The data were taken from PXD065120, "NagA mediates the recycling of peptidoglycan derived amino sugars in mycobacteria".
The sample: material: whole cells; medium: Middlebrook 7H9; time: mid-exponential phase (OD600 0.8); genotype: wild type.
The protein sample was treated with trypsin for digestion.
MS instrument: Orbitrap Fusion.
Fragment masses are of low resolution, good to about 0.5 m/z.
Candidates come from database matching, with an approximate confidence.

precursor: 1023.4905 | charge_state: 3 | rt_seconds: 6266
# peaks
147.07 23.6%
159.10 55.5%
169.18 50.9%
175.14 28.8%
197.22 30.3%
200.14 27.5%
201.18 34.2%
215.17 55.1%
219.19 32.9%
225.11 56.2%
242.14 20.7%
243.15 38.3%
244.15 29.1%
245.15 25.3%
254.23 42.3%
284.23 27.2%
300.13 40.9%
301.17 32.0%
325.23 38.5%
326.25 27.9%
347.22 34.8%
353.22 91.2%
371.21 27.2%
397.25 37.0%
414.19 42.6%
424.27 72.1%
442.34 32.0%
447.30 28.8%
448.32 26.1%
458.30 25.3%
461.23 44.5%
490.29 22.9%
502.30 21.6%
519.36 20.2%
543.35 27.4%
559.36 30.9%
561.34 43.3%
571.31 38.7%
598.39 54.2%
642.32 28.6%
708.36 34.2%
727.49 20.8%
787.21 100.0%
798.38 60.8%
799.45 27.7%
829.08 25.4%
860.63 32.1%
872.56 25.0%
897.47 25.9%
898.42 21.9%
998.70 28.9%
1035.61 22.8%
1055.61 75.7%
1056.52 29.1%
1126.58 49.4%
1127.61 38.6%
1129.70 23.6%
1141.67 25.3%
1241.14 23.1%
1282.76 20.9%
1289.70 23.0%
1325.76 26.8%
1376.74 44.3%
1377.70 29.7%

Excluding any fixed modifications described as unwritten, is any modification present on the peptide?
Yep: oxidation on M14.

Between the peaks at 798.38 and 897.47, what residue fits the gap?
The match is valine (V): gap 99.09, residue mass 99.07.

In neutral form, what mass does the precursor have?
The m/z less the proton mass (1.00728), all multiplied by 3, is 3067.450 Da.

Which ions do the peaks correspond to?
y1+ = 175.14 | y3+ = 347.22 | y4+ = 461.23 | y5+ = 598.39 | y6+ = 727.49 | y7+ = 798.38 | y8+ = 897.47 | y10+ = 1055.61 | y11+ = 1126.58 | y12+ = 1289.70 | y13+ = 1376.74 | y15++ = 787.21 | y16++ = 860.63 | b2+ = 243.15 | b3+ = 300.13 | b4+ = 371.21 | b5+ = 442.34 | b2-H2O+ = 225.11 | b4-H2O+ = 353.22 | b5-H2O+ = 424.27 | b6-H2O+ = 571.31 | b7-H2O+ = 642.32 | a2+ = 215.17 | b19-H2O++ or y9+ = 998.70 | immonium W = 159.10 | y7+ iso1 = 799.45 | y10+ iso1 = 1056.52 | y11+ iso1 = 1127.61 | y13+ iso1 = 1377.70

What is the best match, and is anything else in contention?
{"ELGAAFAEFGGWLM(+15.99)PVSYAGTVAEHNATR": "very strong, 99%"}